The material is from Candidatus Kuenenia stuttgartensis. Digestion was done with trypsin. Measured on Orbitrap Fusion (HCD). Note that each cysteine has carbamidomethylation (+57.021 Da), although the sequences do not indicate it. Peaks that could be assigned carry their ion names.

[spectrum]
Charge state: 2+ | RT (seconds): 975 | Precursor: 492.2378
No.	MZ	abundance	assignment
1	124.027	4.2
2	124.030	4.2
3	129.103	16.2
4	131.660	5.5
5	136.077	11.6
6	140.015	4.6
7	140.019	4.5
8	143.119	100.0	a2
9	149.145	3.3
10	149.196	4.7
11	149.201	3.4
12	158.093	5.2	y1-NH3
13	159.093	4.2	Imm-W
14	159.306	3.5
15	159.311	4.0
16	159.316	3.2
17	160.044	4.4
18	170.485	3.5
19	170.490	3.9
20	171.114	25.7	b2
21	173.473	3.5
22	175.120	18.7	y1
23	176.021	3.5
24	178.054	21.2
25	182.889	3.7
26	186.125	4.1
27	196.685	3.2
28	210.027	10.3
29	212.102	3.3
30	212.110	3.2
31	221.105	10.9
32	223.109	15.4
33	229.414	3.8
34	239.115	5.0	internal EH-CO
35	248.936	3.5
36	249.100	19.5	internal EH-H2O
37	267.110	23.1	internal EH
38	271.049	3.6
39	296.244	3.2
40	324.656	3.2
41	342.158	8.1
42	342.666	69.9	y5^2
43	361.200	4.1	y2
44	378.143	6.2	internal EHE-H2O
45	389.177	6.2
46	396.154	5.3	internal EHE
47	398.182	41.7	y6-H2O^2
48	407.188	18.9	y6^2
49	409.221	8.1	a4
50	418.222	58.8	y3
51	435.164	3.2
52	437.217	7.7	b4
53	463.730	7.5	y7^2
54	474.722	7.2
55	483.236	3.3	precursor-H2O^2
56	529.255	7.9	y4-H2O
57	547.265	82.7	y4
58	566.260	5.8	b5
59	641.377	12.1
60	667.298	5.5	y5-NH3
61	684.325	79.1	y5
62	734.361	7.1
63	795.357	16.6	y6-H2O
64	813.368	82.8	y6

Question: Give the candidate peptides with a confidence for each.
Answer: GIEHEGWR
Confidence in the match: confident

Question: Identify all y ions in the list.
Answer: y1, y2, y3, y4, y5, y6 and y7.

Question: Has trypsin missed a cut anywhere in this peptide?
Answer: There are none.

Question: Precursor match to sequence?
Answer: The error is -1.0 ppm relative to the theoretical m/z of 492.2383.